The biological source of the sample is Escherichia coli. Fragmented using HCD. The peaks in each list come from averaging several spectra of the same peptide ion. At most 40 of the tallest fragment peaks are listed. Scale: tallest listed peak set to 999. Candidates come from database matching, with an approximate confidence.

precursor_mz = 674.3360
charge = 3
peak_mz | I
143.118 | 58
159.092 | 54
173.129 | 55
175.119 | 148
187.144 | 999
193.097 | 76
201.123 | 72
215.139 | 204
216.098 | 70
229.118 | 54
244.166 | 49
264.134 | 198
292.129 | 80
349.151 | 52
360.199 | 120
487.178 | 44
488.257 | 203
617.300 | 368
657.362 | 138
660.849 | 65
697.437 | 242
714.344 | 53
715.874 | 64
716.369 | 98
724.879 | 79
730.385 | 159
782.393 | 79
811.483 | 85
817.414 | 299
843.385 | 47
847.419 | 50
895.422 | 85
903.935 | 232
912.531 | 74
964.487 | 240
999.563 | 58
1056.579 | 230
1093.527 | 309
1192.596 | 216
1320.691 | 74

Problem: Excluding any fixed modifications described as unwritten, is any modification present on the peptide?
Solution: Yes. Modification entry: deamidation on N5.

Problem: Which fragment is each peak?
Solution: y1 175.119 | y3 360.199 | y4 488.257 | y5 617.300 | y6 730.385 | y7 817.414 | y8 964.487 | y9 1093.527 | y10 1192.596 | y11 1320.691 | y11²⁺ 660.849 | y12²⁺ 724.879 | y13²⁺ 782.393 | y15²⁺ 903.935 | b2 215.139 | y12-H2O²⁺ 715.874 | y12-NH3²⁺ 716.369 | y15-NH3²⁺ 895.422 | a2 187.144 | int. SI-CO 173.129 | int. SI 201.123 | int. VE 229.118 | int. NEN[Deamidated]Q 487.178

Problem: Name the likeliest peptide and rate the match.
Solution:
1. TLNEN[Deamidated]QKVEFSIEQGQR (confidence 0.90)
2. TLN[Deamidated]ENQKVEFSIEQGQR (confidence 0.05)
These differ only in where the modification sits.

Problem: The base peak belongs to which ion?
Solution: The peak at m/z 187.144 is the ion a2, which here means the first 2 residues (TL), charge 1+, minus CO.

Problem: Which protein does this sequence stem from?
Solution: Cold shock-like protein CspG (cspG, P0A978), residues 44 to 60.

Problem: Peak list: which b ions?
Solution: b2.

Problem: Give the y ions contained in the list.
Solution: y1, y3, y4, y5, y6, y7, y8, y9, y10, y11, y12, y13 and y15.